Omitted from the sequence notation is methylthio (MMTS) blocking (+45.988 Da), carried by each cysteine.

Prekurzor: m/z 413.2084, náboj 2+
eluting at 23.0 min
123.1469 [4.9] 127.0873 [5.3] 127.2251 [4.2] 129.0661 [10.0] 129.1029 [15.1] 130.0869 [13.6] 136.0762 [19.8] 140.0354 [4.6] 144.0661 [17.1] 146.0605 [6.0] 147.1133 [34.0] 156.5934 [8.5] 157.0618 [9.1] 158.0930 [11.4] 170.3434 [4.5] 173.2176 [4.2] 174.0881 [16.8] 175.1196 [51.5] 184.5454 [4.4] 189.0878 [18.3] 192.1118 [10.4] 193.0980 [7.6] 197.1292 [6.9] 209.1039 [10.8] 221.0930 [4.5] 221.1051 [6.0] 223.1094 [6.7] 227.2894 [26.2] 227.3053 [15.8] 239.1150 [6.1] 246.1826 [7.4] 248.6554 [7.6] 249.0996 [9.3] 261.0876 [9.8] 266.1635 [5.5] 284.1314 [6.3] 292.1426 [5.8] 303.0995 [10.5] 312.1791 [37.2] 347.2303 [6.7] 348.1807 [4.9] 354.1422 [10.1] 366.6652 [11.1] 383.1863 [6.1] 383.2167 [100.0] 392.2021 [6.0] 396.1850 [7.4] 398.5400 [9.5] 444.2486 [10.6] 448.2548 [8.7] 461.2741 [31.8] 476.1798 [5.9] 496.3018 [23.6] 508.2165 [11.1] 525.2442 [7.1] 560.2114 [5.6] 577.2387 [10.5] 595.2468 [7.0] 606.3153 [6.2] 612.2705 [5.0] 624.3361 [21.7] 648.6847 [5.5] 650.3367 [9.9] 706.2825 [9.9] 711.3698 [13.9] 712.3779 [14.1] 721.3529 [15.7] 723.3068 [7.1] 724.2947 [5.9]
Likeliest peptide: NSYNTVK [firm, 99%]
Monoisotopic mass: 824.4028 Da
Matched intensity: 22%
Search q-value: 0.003
Residues the ladder does not order: none
Fragment matches: 129.1029 y1-H2O | 130.0869 y1-NH3 | 136.0762 immonium Y | 147.1133 y1 | 174.0881 a2 | 246.1826 y2 | 347.2303 y3 | 444.2486 y4-NH3 | 461.2741 y4 | 624.3361 y5 | 711.3698 y6

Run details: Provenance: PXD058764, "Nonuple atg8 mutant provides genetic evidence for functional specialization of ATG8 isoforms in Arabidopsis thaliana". Organism of origin: Arabidopsis thaliana. Recorded for this sample: strain: Col-0; material: seedlings, 7-day-old; extract: streptavidin pull-down of biotinylated proteins, on-bead trypsin digest. Protein cleavage by trypsin. Tandem mass spectra were obtained on Orbitrap Exploris 480 by means of HCD fragmentation.